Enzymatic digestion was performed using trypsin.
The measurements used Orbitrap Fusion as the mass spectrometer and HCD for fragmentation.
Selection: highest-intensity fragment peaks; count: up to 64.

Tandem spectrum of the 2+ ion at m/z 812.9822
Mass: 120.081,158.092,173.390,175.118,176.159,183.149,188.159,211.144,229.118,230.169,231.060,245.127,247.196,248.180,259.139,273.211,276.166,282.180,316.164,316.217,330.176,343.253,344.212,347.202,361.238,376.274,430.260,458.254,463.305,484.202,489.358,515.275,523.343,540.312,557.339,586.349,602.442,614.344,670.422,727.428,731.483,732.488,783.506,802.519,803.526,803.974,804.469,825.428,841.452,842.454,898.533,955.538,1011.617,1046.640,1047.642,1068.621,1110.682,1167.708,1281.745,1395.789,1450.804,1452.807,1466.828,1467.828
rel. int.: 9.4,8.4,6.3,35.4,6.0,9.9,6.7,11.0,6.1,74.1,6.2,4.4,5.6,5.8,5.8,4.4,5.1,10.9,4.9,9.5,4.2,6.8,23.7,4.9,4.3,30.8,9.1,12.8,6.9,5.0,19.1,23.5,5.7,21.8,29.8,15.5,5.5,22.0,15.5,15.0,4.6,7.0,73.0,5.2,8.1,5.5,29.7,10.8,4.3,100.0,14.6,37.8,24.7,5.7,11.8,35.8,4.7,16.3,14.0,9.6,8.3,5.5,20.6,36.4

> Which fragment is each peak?
| m/z | ion |
|---|---|
| 175.118 | y1 +R |
| 276.166 | y2 +T |
| 347.202 | y3 +A |
| 557.339 | y5 +PL |
| 670.422 | y6 +L |
| 783.506 | y7 +I |
| 898.533 | y8 +D |
| 1011.617 | y9 +L |
| 1110.682 | y10 +V |
| 1167.708 | y11 +G |
| 1281.745 | y12 +N |
| 344.212 | b1 +[TMT6plex]-N |
| 458.254 | b2 +N |
| 515.275 | b3 +G |
| 614.344 | b4 +V |
| 727.428 | b5 +L |
| 842.454 | b6 +D |
| 955.538 | b7 +I |
| 1068.621 | b8 +L |
| 158.092 | y1-NH3 |
| 259.139 | y2-NH3 |
| 330.176 | y3-NH3 |
| 540.312 | y5-NH3 |
| 825.428 | b6-NH3 |
| 316.217 | a1 |
| 430.260 | a2 |
| 586.349 | a4 |
| 803.974 | precursor-H2O++ |
| 804.469 | precursor-NH3++ |
| 183.149 | internal-LP-CO |
| 211.144 | internal-LP |
| 229.118 | internal-LD |
| 282.180 | internal-PLA |
| 230.169 | intact tag |

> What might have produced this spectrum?
[TMT6plex]-NNGVLDILPLATR
Reliability: 99%